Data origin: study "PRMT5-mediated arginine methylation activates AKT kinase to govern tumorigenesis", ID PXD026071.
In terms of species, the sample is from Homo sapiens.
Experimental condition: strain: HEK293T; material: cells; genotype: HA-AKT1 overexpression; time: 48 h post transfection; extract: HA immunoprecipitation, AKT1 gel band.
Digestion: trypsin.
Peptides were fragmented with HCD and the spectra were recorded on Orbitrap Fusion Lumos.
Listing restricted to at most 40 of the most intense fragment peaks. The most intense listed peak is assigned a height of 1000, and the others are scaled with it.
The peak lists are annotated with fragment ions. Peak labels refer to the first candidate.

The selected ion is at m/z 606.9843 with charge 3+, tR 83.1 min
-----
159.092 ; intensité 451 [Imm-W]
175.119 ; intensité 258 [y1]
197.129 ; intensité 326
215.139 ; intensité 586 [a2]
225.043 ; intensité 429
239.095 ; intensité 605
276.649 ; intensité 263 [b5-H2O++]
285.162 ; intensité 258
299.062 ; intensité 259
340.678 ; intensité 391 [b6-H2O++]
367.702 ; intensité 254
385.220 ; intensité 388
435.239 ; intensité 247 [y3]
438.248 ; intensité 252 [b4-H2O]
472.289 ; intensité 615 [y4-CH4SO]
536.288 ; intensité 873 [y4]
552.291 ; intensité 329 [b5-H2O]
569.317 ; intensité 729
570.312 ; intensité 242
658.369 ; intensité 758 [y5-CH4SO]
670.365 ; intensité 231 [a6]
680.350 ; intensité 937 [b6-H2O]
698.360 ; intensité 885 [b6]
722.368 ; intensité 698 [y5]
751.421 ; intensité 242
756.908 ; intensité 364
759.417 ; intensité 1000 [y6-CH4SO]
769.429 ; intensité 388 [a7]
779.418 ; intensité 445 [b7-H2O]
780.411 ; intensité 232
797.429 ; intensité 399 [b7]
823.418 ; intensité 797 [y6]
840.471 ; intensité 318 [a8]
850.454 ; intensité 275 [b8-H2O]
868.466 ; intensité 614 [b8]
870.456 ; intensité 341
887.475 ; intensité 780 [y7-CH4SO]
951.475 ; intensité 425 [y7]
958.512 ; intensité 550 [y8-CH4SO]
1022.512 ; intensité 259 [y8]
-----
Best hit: ELGRNQVAQTWTM[Oxidation]LR
Match probability: 0.99
Mass error: +5.7 ppm
Explained intensity: 75%
Cleavages seen: 8 of 14
Source protein: GATOR2 complex protein WDR24 (WDR24, Q96S15)